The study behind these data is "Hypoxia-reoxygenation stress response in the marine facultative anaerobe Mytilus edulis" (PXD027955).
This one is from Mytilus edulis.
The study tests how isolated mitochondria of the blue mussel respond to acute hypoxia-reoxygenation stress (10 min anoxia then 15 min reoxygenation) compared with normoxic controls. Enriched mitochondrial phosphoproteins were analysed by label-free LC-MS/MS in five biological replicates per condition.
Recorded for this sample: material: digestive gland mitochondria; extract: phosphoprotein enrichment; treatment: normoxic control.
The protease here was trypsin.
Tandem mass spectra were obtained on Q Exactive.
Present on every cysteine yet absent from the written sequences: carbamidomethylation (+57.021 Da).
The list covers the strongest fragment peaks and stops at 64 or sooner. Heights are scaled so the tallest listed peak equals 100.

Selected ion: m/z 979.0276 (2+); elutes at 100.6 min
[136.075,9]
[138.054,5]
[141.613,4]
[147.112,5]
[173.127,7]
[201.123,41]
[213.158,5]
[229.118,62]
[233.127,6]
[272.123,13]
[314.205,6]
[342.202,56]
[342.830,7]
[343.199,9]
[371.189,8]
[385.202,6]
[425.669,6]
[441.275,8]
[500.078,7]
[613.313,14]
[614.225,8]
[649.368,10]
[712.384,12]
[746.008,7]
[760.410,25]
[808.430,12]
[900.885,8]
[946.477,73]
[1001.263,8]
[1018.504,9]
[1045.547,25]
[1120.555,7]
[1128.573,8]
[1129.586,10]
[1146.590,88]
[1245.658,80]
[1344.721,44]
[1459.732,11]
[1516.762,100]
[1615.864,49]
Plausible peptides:
1. DLIVGDVVTVGECRPLSK: high, 99%
Mods: only the fixed ones; Elemental formula: C84H145N23O28S; Calculated monoisotopic mass: 1956.0350 Da; Error: +2.9 ppm; Share of listed intensity explained: 86%; Bond coverage: 11 of 17; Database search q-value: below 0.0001; Taxon: Mytilus edulis; Order not shown by the fragments: D1-L2, G11-E12, C13-S17
Peak labels: {"y1": 147.112, "a2": 201.123, "int. IV": 213.158, "b2": 229.118, "int. VGD": 272.123, "a3": 314.205, "b3": 342.202, "int. VGDV": 371.189, "b4": 441.275, "b6": 613.313, "b7": 712.384, "y6": 760.410, "y15^2+": 808.430, "y8": 946.477, "y9": 1045.547, "y10-18": 1128.573, "y10-17": 1129.586, "y10": 1146.590, "y11": 1245.658, "y12": 1344.721, "y13": 1459.732, "y14": 1516.762, "y15": 1615.864}